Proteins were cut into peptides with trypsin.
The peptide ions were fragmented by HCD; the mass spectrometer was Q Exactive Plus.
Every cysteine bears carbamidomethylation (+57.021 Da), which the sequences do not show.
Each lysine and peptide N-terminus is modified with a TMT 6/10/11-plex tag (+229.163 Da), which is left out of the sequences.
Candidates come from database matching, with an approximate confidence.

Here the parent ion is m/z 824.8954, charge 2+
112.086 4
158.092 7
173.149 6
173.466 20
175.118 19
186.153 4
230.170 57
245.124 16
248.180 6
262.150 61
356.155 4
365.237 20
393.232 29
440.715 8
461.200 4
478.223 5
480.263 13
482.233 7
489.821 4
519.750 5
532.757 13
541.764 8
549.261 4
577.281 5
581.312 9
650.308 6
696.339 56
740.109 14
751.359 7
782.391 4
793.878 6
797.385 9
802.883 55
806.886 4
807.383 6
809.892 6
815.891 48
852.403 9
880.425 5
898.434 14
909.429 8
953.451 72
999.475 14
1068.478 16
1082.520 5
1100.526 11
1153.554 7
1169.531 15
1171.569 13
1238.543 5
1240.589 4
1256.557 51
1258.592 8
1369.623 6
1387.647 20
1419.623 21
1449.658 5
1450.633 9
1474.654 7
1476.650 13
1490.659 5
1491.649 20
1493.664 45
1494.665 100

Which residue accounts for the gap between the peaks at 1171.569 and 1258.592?
The difference is 87.023, which corresponds to serine (S), residue mass 87.032.

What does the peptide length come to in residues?
13 amino acid residues.

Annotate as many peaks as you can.
mz,ion
175.118,y1+
262.150,y2+
478.223,y4+
549.261,y5+
650.308,y6+
751.359,y7+
852.403,y8+
953.451,y9+
1068.478,y10+
1169.531,y11+
1256.557,y12+
393.232,b1+
480.263,b2+
581.312,b3+
696.339,b4+
797.385,b5+
898.434,b6+
999.475,b7+
1100.526,b8+
1171.569,b9+
1258.592,b10+
1387.647,b11+
158.092,y1-NH3+
245.124,y2-NH3+
461.200,y4-NH3+
1238.543,y12-H2O+
880.425,b6-H2O+
1082.520,b8-H2O+
1153.554,b9-H2O+
1240.589,b10-H2O+
1369.623,b11-H2O+
365.237,a1+
815.891,precursor-H2O++
112.086,imm(R-NH3)
230.170,tag ion

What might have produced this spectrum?
YSTDTTTTASESR - near certain, 99%

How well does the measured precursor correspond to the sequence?
Theoretical m/z = 824.8968, thus error = -1.7 ppm.

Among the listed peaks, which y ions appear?
y1, y2, y4, y5, y6, y7, y8, y9, y10, y11 and y12.